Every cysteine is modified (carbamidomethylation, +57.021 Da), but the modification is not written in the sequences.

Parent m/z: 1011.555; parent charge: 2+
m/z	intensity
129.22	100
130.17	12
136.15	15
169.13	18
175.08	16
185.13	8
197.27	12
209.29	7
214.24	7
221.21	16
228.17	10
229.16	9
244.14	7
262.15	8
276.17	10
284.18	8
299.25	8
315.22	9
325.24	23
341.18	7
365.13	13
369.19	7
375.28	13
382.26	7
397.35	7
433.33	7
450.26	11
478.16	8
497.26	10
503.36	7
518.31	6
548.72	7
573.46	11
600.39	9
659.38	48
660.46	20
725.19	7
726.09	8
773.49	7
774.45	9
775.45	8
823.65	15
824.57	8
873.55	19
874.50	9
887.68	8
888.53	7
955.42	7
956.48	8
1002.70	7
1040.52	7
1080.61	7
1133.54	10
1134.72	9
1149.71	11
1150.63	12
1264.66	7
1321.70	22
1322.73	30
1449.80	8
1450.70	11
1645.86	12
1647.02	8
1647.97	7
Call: TFKPVKGDYIVDGVGGLTR (very high)
Modified residues: none; Chemical formula: C92H148N24O27; Theoretical neutral mass: 2021.0946 Da; Intensity explained: 34%; Bond coverage: 10 of 18; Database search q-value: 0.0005; Observed mass: 2021.095 Da; Stretches of unproven order: T1-F2, P4-V5, D8-V11, G13-V14, G15-L17
Peak labels:
659.38	y7
1321.70	y13
660.46	y7 13C
873.55	b8 or y9
175.08	y1
221.21	a2
823.65	y16²⁺
136.15	imm Y
1645.86	y16
573.46	b5
1149.71	y11 or b10
276.17	y2
774.45	y8
1647.02	y16 13C
887.68	y17²⁺
1449.80	y14
1002.70	precursor-H2O²⁺
503.36	y5
1264.66	y12

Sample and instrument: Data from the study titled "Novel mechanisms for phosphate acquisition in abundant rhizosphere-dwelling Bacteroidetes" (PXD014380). The biological material was derived from Flavobacterium sp. 316. Recorded for this sample: strain: DSM2064 (UW101); treatment: phosphate replete; dose: 1.4 mM KH2PO4; medium: Minimal A medium with glucose. Proteolysis: trypsin. Instrument for these spectra: Orbitrap Fusion ETD. Fragment masses are of low resolution, good to about 0.5 m/z.